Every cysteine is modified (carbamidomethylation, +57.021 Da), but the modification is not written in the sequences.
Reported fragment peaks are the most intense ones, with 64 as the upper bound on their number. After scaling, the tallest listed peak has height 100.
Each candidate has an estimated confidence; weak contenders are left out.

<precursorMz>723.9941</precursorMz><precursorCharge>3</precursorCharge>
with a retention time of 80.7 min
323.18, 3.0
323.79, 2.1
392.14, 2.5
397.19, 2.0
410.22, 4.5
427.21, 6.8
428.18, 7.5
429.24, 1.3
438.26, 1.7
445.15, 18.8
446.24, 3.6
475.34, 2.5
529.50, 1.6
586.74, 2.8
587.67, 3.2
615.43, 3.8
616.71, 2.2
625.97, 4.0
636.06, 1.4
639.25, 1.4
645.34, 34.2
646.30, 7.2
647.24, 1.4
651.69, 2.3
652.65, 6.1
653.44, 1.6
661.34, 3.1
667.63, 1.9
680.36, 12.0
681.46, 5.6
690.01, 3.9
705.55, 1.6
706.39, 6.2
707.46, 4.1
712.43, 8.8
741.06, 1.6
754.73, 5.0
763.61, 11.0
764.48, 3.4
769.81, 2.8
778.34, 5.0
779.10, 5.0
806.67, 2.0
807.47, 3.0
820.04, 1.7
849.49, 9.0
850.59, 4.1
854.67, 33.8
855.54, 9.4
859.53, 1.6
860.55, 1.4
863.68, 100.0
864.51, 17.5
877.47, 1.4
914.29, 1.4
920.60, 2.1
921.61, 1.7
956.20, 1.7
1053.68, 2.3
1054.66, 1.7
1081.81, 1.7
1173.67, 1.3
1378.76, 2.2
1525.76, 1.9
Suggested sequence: GSDGQP[+15.9949]GPP[+15.9949]GPP[+15.9949]GTAGFP[+15.9949]GSP[+15.9949]GAK
Est. probability: 0.50
Other candidates: GSDGQP[+15.9949]GPPGP[+15.9949]P[+15.9949]GTAGFP[+15.9949]GSP[+15.9949]GAK (confidence 0.20); other (confidence 0.30)
Localization is not certain.
Neutral mass: 2168.960 Da
Fragment assignments (best match): 475.34 -> y5; 645.34 -> y7; 323.18 -> y7++; 849.49 -> y9; 920.60 -> y10; 778.34 -> y17++; 863.68 -> y19++; 445.15 -> b5; 615.43 -> b7; 712.43 -> b8; 625.97 -> b14++; 661.34 -> b15++; 1378.76 -> b16; 690.01 -> b16++; 1525.76 -> b17; 763.61 -> b17++; 854.67 -> y19-H2O++; 427.21 -> b5-H2O; 428.18 -> b5-NH3; 429.24 -> b5-NH3 13C; 446.24 -> b5 13C; 646.30 -> y7 13C; 850.59 -> y9 13C

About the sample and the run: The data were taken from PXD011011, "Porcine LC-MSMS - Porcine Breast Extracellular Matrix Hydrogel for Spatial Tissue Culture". Sample source (organism): Sus scrofa domesticus. Experimental condition: material: decellularized breast fatty tissue extracellular matrix. Proteolysis: trypsin. Mass spectrometer: LTQ Orbitrap Elite. Fragment m/z values are accurate only to about 0.5.